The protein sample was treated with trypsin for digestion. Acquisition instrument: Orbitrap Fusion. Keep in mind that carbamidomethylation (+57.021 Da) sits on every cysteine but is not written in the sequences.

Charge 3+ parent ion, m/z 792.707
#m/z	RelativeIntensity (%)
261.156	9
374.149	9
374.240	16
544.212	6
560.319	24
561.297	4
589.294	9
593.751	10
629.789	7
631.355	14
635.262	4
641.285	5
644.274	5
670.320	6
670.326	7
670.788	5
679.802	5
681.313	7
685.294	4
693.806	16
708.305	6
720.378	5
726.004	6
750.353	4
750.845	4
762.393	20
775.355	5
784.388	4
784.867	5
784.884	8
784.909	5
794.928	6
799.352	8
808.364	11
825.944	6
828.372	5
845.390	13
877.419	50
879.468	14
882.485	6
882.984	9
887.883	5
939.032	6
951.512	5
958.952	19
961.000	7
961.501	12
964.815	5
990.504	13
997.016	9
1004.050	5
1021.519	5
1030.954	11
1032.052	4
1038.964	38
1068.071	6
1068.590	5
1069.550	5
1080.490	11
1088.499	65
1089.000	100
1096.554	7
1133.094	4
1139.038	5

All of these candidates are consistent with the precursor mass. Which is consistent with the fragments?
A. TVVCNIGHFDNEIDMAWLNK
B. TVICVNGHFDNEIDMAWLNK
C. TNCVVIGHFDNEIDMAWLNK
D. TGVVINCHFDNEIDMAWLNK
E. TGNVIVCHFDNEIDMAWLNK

Option A. How many b and y ions does each candidate match? 13 for A, 11 for B, 10 for C, 9 for D and 9 for E.

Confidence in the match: very high
Ion assignments: [(1089.000, "y18^2 isotope"), (1088.499, "y18^2"), (877.419, "y7"), (1038.964, "y17^2"), (560.319, "y4"), (762.393, "y6"), (958.952, "y16^2"), (374.240, "y3"), (693.806, "b12^2"), (631.355, "y5"), (845.390, "y14^2"), (990.504, "y8"), (808.364, "y13-NH3^2"), (261.156, "y2"), (374.149, "internal VCN"), (799.352, "b14-NH3^2"), (670.326, "b6-NH3"), (726.004, "y18^3"), (685.294, "b12-NH3^2"), (750.353, "b13^2")]